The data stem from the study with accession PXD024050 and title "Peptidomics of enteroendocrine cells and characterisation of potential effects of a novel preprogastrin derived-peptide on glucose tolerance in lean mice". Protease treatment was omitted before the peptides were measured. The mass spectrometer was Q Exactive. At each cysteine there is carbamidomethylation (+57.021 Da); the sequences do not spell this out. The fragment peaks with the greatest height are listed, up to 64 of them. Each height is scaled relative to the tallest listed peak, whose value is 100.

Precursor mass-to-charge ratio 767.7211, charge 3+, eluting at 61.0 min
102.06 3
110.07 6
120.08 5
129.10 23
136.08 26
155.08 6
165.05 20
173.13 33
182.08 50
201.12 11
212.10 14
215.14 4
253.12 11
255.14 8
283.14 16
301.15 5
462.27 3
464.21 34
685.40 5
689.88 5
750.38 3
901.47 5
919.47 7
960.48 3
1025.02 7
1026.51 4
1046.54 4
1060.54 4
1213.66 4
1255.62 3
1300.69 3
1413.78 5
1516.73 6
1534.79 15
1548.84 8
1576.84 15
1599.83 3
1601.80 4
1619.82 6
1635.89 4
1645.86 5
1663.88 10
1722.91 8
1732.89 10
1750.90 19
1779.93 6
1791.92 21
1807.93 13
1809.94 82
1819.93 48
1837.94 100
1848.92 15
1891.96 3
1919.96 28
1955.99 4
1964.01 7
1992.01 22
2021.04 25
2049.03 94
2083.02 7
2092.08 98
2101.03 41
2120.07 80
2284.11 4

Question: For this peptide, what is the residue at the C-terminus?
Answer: Tyrosine [Y].

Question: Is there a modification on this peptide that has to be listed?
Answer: No, there is none to report.

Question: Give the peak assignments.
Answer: 182.08: y1 | 253.12: y2 | 464.21: y5 | 2101.03: y21 | 201.12: b2 | 685.40: b7 | 1213.66: b12 | 1300.69: b13 | 1413.78: b14 | 1576.84: b15 | 1663.88: b16 | 1750.90: b17 | 1837.94: b18 | 919.47: b18²⁺ | 1992.01: b20 | 2049.03: b21 | 1025.02: b21²⁺ | 2120.07: b22 | 1060.54: b22²⁺ | 2083.02: y21-H2O | 1645.86: b16-H2O | 1732.89: b17-H2O | 1819.93: b18-H2O | 173.13: a2 | 1548.84: a15 | 1635.89: a16 | 1722.91: a17 | 1809.94: a18 | 1964.01: a20 | 2021.04: a21 | 2092.08: a22 | 155.08: internal PG | 212.10: internal PGG | 283.14: internal PGGA | 136.08: imm Y

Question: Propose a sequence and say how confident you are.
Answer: SLGSALRPSTSRSLYSSSPGGAY
Posterior probability: 99%

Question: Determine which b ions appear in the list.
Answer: b2, b7, b12, b13, b14, b15, b16, b17, b18, b20, b21 and b22.

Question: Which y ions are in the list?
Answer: y1, y2, y5 and y21.

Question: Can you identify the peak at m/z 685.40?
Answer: The ion b7 gives the peak at m/z 685.40; it corresponds to the first 7 residues (SLGSALR), charge 1+.

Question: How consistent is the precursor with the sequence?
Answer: Since the calculated m/z is 767.7205, the error works out to +0.8 ppm.